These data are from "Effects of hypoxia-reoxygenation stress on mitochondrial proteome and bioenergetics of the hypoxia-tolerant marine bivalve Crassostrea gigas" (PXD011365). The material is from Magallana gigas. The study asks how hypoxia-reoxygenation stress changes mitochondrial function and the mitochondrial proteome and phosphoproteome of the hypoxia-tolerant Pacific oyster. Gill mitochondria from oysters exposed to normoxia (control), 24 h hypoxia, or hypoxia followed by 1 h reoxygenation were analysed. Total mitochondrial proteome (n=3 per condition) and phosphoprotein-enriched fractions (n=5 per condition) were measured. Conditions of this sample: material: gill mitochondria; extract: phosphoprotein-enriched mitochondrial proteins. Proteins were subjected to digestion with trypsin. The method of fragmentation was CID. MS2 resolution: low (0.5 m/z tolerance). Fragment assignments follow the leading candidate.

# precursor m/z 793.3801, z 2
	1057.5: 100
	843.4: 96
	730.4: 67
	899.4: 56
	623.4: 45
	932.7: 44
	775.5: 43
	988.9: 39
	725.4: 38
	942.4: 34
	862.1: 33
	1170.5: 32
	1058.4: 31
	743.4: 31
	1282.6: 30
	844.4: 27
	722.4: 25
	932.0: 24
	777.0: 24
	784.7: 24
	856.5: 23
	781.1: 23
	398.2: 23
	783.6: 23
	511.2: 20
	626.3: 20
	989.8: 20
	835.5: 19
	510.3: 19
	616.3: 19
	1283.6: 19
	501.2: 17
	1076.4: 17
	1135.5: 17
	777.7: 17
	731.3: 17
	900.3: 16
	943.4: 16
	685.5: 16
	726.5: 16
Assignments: y4 = 510.3, y9(2+) = 511.2, y5 = 623.4, y6 = 722.4, p-18(2+) = 784.7, y7 = 835.5, b9 = 1076.4, y10 = 1135.5, y11 = 1282.6, y11 iso1 = 1283.6
Ranked matches:
  C(pam)EFNDALVLFSEK	75%
  none of these	25%
Observed mass: 1584.746 Da